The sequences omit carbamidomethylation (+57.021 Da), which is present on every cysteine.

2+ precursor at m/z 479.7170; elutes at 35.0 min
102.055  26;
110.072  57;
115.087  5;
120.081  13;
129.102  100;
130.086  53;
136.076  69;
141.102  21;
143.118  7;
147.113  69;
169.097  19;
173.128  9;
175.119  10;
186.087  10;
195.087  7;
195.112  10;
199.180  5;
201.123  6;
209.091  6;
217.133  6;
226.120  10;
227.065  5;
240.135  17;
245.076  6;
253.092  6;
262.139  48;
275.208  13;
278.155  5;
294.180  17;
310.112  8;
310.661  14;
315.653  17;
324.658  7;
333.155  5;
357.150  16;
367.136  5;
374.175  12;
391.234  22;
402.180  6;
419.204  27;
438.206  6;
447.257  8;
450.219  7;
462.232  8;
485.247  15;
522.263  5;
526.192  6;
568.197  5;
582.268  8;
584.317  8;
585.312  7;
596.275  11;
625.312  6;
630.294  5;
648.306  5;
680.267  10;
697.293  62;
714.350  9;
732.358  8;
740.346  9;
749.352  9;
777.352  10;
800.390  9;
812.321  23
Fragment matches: 129.102 [y1-H2O]; 147.113 [y1]; 136.076 [Imm-Y]; 697.293 [b5]; 130.086 [y1-NH3]; 262.139 [y2]; 419.204 [b3]; 812.321 [b6]; 120.081 [Imm-F]; 680.267 [b5-NH3]; 582.268 [b4]; 402.180 [b3-NH3]
Ranking:
1. RFDYDDK | highly likely
Modifications: none; Molecular formula: C42H59N11O15; Theoretical neutral mass: 957.4192 Da; Precursor mass error: +0.2 ppm; Bond coverage: 4 of 6; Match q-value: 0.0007; Taxon: Mus musculus; Measured neutral mass: 957.419 Da; Order not shown by the fragments: R1-D3

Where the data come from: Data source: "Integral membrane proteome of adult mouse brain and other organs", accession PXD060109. Biological source: Mus musculus. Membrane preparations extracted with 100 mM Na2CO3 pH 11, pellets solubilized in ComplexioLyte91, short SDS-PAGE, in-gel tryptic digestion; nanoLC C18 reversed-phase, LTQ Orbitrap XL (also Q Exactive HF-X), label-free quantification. Sample details: genotype: wild type; material: kidney; extract: integral membrane fraction (carbonate-extracted); time: adult. Peptides were generated by digestion with trypsin.